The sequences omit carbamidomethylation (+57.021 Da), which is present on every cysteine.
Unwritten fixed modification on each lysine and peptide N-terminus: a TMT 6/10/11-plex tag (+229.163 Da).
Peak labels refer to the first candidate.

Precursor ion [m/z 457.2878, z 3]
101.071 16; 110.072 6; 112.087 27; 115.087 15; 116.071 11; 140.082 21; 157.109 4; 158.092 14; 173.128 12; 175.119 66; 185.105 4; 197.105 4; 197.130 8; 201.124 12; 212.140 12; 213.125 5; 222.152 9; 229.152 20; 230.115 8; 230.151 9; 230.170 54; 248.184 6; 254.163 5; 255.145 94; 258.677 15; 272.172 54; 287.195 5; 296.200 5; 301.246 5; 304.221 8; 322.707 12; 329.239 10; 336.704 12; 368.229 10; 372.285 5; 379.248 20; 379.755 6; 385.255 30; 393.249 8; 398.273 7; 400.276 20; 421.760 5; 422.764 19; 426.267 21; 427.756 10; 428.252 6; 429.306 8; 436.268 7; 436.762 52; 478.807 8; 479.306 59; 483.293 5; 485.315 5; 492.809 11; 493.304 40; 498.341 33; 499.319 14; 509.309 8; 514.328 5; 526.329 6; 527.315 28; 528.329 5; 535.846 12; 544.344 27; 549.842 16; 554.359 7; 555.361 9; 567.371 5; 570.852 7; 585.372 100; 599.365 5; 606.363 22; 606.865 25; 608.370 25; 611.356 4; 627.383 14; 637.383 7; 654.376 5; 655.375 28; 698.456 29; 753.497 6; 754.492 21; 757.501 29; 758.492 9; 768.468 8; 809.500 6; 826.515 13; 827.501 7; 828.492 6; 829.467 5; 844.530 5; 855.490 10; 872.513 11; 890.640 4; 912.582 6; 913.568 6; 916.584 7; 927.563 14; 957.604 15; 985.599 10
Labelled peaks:
* 175.119 = y1
* 272.172 = y2
* 385.255 = y3
* 498.341 = y4
* 585.372 = y5
* 698.456 = y6
* 826.515 = y7
* 927.563 = y8
* 287.195 = b1
* 222.152 = b2^2
* 544.344 = b3
* 336.704 = b4^2
* 393.249 = b5^2
* 872.513 = b6
* 436.762 = b6^2
* 985.599 = b7
* 493.304 = b7^2
* 549.842 = b8^2
* 157.109 = y1-18
* 158.092 = y1-17
* 254.163 = y2-18
* 255.145 = y2-17
* 368.229 = y3-17
* 426.267 = b2-17
* 526.329 = b3-18
* 527.315 = b3-17
* 655.375 = b4-17
* 855.490 = b6-17
* 427.756 = b6-18^2
* 428.252 = b6-17^2
* 957.604 = a7
* 173.128 = LS-28 internal
* 201.124 = LS internal
* 230.115 = TQ internal
* 101.071 = imm(Q)
* 112.087 = imm(R-17)
* 230.170 = intact tag
Best hit: GRTQLSLLPR (99%)
Modified residues: only the fixed ones
Elemental formula: C57[13C]4H109N18[15N]O16
Share of listed intensity explained: 58%
Cleavages seen: 9 of 9
Protein: Spliceosome associated factor 3, U4/U6 recycling protein (Sart3, Q9JLI8)
Residues: 909-918
Neutral mass: 1368.842 Da
Order not fixed by the main ion series: none

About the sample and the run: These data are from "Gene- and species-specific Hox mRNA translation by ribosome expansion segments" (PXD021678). The sample material stems from Mus musculus. Sample details: strain: C3H/10T1/2; material: cell lysate; extract: 4xS1m aptamer RNA pulldown, RNase A eluate. Protease: trypsin. MS instrument: LTQ Orbitrap Elite | fragmentation: HCD.